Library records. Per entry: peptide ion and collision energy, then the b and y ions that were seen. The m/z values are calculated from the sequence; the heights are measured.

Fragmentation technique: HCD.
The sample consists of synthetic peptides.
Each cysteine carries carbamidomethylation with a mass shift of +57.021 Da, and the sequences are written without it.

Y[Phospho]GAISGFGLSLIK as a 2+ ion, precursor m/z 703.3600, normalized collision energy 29
147.113|10 "y1"
260.197|3 "y2"
301.058|39 "b2"
372.096|54 "b3"
373.281|3 "y3"
460.313|7 "y4"
485.180|3 "b4"
572.212|2 "b5"
630.419|13 "y6"
777.487|7 "y7"
834.508|32 "y8"
921.540|100 "y9"
1034.625|22 "y10"

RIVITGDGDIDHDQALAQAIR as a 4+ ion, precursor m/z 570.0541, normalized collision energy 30
175.119|15 "y1"
288.203|5 "y2"
292.200|4 "b5(2+)"
359.240|34 "y3"
369.261|46 "b3"
482.345|68 "b4"
487.299|54 "y4"
558.336|90 "y5"
561.804|13 "y10(2+)"
583.393|14 "b5"
619.318|16 "y11(2+)"
640.414|10 "b6"
671.420|19 "y6"
675.860|12 "y12(2+)"
704.347|14 "b13(2+)"
733.373|14 "y13(2+)"
742.457|5 "y7"
755.441|14 "b7"
761.884|33 "y14(2+)"
768.376|69 "b14(2+)"
803.895|100 "b15(2+)"
819.398|19 "y15(2+)"
847.908|51 "y16(2+)"
860.437|16 "b16(2+)"
870.516|5 "y8"
895.955|5 "b17(2+)"
898.432|15 "y17(2+)"
927.489|7 "b9"
985.543|7 "y9"

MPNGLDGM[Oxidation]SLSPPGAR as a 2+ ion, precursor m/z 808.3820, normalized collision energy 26
175.119|9 "y1"
229.101|11 "b2"
343.143|10 "b3"
400.165|9 "b4"
400.230|9 "y4"
497.283|100 "y5"
513.249|16 "b5"
584.315|43 "y6"
628.276|23 "b6"
637.314|4 "y13(2+)"
694.335|12 "y14(2+)"
697.399|9 "y7"
742.862|85 "y15(2+)"
784.431|22 "y8"
832.333|5 "b8"
931.467|5 "y9"
988.488|33 "y10"
1032.449|9 "b10"
1103.515|45 "y11"
1119.481|19 "b11"
1216.599|8 "y12"
1273.620|19 "y13"
1387.663|12 "y14"

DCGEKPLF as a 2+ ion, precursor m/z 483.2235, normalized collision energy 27
166.086|63 "y1"
276.065|56 "b2"
279.170|6 "y2"
333.086|5 "b3"
344.142|3 "b6(2+)"
376.223|38 "y3"
400.684|3 "b7(2+)"
425.710|19 "y7(2+)"
462.129|9 "b4"
504.318|15 "y4"
590.224|3 "b5"
633.361|9 "y5"
687.277|5 "b6"
690.382|100 "y6"
800.361|28 "b7"

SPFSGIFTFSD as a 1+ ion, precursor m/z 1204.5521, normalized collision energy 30
185.092|15 "b2"
221.077|8 "y2"
332.160|61 "b3"
368.145|14 "y3"
419.193|18 "b4"
469.193|6 "y4"
476.214|90 "b5"
589.298|100 "b6"
616.261|8 "y5"
736.366|36 "b7"
837.414|21 "b8"
984.483|8 "b9"

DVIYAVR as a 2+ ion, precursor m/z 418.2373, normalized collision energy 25
175.119|5 "y1"
215.103|40 "b2"
274.187|4 "y2"
311.190|15 "y5(2+)"
328.187|8 "b3"
345.224|26 "y3"
491.250|2 "b4"
508.288|88 "y4"
621.372|100 "y5"

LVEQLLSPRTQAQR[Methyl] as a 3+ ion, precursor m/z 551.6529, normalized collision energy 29
189.135|2 "y1"
213.160|11 "b2"
342.202|2 "b3"
435.749|7 "y7(2+)"
470.261|2 "b4"
479.265|20 "y8(2+)"
535.807|25 "y9(2+)"
583.345|2 "b5"
592.349|19 "y10(2+)"
656.378|25 "y11(2+)"
720.900|100 "y12(2+)"
770.434|16 "y13(2+)"

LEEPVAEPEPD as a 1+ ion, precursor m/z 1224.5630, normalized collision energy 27
134.045|1 "y1"
231.098|96 "y2"
243.134|7 "b2"
360.140|4 "y3"
372.177|12 "b3"
457.193|79 "y4"
469.229|8 "b4"
568.298|12 "b5"
586.235|16 "y5"
639.335|42 "b6"
657.273|9 "y6"
768.377|100 "b7"
853.394|31 "y8"
865.430|5 "b8"
982.436|5 "y9"
994.473|19 "b9"

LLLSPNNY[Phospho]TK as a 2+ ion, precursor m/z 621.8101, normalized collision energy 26
147.113|2 "y1"
227.175|97 "b2"
248.160|2 "y2"
340.259|22 "b3"
408.668|49 "y6(2+)"
427.292|16 "b4"
452.184|16 "y7(2+)"
491.190|3 "y3"
508.726|29 "y8(2+)"
565.268|9 "y9(2+)"
605.233|3 "y4"
719.276|7 "y5"
816.329|100 "y6"
903.361|89 "y7"
1016.445|80 "y8"
1129.529|5 "y9"

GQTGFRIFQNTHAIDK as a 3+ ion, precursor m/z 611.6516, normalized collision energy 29
147.113|7 "y1"
186.087|26 "b2"
262.140|6 "y2"
287.135|5 "b3"
292.164|2 "y5(2+)"
342.687|2 "y6(2+)"
375.224|4 "y3"
399.709|1 "y7(2+)"
446.261|5 "y4"
537.272|2 "y9(2+)"
575.294|2 "b10(2+)"
583.320|7 "y5"
647.326|1 "b6"
671.865|3 "y11(2+)"
684.367|4 "y6"
729.865|3 "b13(2+)"
745.399|6 "y12(2+)"
760.410|3 "b7"
773.910|35 "y13(2+)"
786.408|2 "b14(2+)"
798.410|6 "y7"
824.434|100 "y14(2+)"
843.921|7 "b15(2+)"
907.478|2 "b8"
926.469|2 "y8"

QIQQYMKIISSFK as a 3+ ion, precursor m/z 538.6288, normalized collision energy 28
147.113|37 "y1"
242.150|17 "b2"
294.181|17 "y2"
347.710|5 "y6(2+)"
370.208|5 "b3"
381.213|5 "y3"
411.758|37 "y7(2+)"
468.245|73 "y4"
477.278|7 "y8(2+)"
558.810|63 "y9(2+)"
581.329|78 "y5"
622.839|100 "y10(2+)"
686.868|100 "y11(2+)"
694.413|46 "y6"
734.387|7 "b12(2+)"
743.410|22 "y12(2+)"
792.371|5 "b6"
822.508|22 "y7"
953.549|5 "y8"

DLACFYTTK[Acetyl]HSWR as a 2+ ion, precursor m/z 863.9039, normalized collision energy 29
175.119|10 "y1"
229.118|58 "b2"
300.155|32 "b3"
361.198|14 "y2"
448.230|31 "y3"
460.186|20 "b4"
560.780|11 "y8(2+)"
585.289|45 "y4"
607.254|15 "b5"
634.315|25 "y9(2+)"
714.330|60 "y10(2+)"
749.848|56 "y11(2+)"
755.395|20 "y5"
770.318|4 "b6"
806.390|9 "y12(2+)"
856.442|44 "y6"
957.490|87 "y7"
1120.553|100 "y8"
1267.622|68 "y9"
1279.578|8 "b10"
1427.652|33 "y10"
1498.690|10 "y11"